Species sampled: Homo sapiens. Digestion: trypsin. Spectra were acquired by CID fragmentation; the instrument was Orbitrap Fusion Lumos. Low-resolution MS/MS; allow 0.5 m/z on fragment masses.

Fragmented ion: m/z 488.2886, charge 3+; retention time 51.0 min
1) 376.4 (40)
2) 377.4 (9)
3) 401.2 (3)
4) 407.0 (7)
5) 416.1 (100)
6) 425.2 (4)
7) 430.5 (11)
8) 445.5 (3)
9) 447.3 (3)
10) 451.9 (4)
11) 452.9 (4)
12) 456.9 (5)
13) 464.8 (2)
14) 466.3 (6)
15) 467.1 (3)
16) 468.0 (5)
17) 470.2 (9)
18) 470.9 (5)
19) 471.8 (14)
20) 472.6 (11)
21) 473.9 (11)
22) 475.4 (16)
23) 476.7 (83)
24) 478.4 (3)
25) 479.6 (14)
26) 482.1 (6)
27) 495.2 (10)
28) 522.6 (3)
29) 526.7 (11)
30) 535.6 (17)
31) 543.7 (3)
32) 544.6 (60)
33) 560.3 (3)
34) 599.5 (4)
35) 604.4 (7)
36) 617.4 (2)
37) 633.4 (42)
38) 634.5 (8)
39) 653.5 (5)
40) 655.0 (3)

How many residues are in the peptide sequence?
Residues: 9.

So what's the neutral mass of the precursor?
The calculation (m/z − 1.00728) × 3 returns 1461.844 Da.

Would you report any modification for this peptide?
Yes (a TMT 6/10/11-plex tag on the N-terminus and a TMT 6/10/11-plex tag on K9).

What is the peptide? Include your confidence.
1) (+229.16)-TDASILQEK(+229.16), 90%

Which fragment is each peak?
{"y1": 376.4, "y1+i": 377.4, "b6²⁺": 416.1, "y5²⁺": 430.5, "y6²⁺": 473.9, "b8-H2O²⁺": 535.6, "b8²⁺": 544.6, "b4": 604.4, "y3": 633.4, "y3+i": 634.5}